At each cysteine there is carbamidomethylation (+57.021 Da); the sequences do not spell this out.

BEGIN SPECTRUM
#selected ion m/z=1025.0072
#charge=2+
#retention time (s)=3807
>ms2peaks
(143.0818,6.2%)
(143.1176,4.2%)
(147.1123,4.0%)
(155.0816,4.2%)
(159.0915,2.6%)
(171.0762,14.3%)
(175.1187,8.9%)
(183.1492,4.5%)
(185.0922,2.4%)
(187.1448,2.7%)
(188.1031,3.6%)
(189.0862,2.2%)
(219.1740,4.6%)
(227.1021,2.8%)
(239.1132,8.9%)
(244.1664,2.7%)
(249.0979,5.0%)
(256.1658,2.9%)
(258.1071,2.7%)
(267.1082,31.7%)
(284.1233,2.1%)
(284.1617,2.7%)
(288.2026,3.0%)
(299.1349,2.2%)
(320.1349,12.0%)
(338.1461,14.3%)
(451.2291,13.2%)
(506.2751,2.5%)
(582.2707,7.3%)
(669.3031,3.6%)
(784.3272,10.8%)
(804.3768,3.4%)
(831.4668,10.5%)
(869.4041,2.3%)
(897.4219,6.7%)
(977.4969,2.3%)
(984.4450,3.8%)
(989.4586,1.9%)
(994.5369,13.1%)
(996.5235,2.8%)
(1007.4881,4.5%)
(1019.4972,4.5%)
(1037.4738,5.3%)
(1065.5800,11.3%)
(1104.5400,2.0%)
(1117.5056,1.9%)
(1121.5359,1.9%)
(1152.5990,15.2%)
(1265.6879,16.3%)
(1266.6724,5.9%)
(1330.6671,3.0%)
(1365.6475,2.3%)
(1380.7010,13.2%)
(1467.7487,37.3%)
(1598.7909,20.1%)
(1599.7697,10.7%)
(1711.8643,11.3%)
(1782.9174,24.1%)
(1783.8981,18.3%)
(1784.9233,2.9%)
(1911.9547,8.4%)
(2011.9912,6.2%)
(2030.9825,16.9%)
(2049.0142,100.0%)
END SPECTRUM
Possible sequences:
1. HEALMSDLSAYGSSIQALR, probability 99%
Theoretical neutral mass: 2047.9997 Da
Error: +0.1 ppm
Intensity explained: 71%
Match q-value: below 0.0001
Observed mass: 2048.000 Da
Order not shown by the fragments: G12-A17
Assignments:
175.1187: y1
239.1132: a2
249.0979: b2-H2O
267.1082: b2
288.2026: y2
320.1349: b3-H2O
338.1461: b3
451.2291: b4
582.2707: b5
669.3031: b6
784.3272: b7
831.4668: y8
897.4219: b8
977.4969: y9-NH3
984.4450: b9
994.5369: y9
1037.4738: b10-H2O
1065.5800: y10
1152.5990: y11
1265.6879: y12
1380.7010: y13
1467.7487: y14
1598.7909: y15
1711.8643: y16
1782.9174: y17
1911.9547: y18
2049.0142: prec

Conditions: The sample analysed here came from Homo sapiens. The digestion used trypsin.